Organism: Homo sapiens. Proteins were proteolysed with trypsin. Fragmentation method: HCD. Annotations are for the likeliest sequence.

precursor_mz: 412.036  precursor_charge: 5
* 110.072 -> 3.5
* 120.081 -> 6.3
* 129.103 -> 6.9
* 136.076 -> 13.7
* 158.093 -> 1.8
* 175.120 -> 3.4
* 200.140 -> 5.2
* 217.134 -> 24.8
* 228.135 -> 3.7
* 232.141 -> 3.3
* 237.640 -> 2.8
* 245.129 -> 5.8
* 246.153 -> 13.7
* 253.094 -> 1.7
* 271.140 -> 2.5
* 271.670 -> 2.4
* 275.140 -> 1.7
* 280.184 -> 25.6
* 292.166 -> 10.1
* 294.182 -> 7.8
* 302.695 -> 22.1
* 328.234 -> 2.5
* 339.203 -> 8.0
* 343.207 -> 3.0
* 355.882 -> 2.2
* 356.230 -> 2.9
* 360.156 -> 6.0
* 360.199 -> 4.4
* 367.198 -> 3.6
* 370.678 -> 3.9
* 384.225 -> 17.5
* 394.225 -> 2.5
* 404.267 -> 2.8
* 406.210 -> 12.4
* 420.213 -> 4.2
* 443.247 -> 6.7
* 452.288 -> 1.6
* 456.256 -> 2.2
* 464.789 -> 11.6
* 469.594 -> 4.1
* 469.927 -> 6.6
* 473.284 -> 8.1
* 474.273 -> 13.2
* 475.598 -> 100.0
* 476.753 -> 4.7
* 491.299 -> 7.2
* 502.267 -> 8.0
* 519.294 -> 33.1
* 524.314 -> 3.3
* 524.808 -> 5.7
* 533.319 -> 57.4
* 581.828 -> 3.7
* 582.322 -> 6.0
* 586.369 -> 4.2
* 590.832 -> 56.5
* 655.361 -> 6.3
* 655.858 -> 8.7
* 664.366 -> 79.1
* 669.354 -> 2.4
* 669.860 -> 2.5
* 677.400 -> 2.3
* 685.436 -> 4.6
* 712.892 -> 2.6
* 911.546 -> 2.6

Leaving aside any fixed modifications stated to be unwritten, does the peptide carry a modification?
No.

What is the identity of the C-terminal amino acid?
Arginine [R].

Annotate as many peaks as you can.
  110.07 immonium H
  120.08 immonium F
  136.08 immonium Y
  158.09 y(1)-NH3
  175.12 y(1)
  200.14 NI-CO internal
  217.13 PF-CO internal
  228.14 NI internal
  232.14 y(2)
  245.13 PF internal
  253.09 DH internal
  275.14 b(2)-NH3
  292.17 b(2)
  343.21 SRV internal
  355.88 y(9)³⁺
  356.23 KNI internal
  360.16 PFD internal
  360.20 y(3)
  394.23 y(10)³⁺
  406.21 b(3)
  443.25 y(11)³⁺
  456.26 y(4)-NH3
  464.79 y(8)²⁺
  473.28 y(4)
  475.60 y(12)³⁺
  491.30 a(4)
  502.27 b(4)-NH3
  519.29 b(4)
  524.31 y(9)-H2O²⁺
  524.81 y(9)-NH3²⁺
  533.32 y(9)²⁺
  581.83 y(10)-H2O²⁺
  582.32 y(10)-NH3²⁺
  586.37 y(5)
  590.83 y(10)²⁺
  655.36 y(11)-H2O²⁺
  655.86 y(11)-NH3²⁺
  664.37 y(11)²⁺
  685.44 y(6)
  712.89 y(12)²⁺
  911.55 y(8)-NH3

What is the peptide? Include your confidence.
YKNILPFDHSRVILQGR
Confidence: firm
Next best: nothing close

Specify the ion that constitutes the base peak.
The identity of the m/z 475.598 peak is y(12)³⁺: the last 12 residues (PFDHSRVILQGR), charge 3+.

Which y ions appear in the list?
y1, y2, y3, y4, y5, y6, y8, y9, y10, y11 and y12.

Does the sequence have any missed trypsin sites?
Count: 2. Location: after K2 and R11.